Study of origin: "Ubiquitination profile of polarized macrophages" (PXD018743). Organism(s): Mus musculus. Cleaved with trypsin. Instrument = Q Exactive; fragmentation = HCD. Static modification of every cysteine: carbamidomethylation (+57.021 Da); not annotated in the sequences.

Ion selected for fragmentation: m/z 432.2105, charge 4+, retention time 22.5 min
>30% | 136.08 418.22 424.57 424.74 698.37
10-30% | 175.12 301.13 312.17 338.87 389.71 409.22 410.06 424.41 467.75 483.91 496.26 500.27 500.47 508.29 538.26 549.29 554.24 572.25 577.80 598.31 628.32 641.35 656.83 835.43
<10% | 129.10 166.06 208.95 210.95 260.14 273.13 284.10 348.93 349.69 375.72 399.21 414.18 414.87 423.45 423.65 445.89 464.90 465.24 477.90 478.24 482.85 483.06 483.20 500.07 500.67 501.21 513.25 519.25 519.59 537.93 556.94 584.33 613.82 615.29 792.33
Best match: (ac)-AYHSAYGVHGSK(gg)HR [0.99]
Mods: acetylation on the N-terminus and a diglycine remnant of ubiquitin on K12 | Molecular formula: C75H108N26O22 | Share of listed intensity explained: 47% | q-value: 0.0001 | Precursor neutral mass: 1724.813 Da | Order not fixed by the main ion series: S11-K12
What each peak is: 136.08 (imm Y); 418.22 (y6++); 698.37 (y5); 175.12 (y1); 301.13 (int. YH); 496.26 (y8++); 641.35 (y4); 656.83 (y11++); 538.26 (y13+++); 467.75 (y7++); 577.80 (y9++); 483.91 (y12+++); 554.24 (b5-H2O); 572.25 (b5); 312.17 (y2); 835.43 (y6); 501.21 (b4); 792.33 (b7); 273.13 (int. YH-CO); 414.18 (b3); 483.20 (b4-H2O); 349.69 (y5++)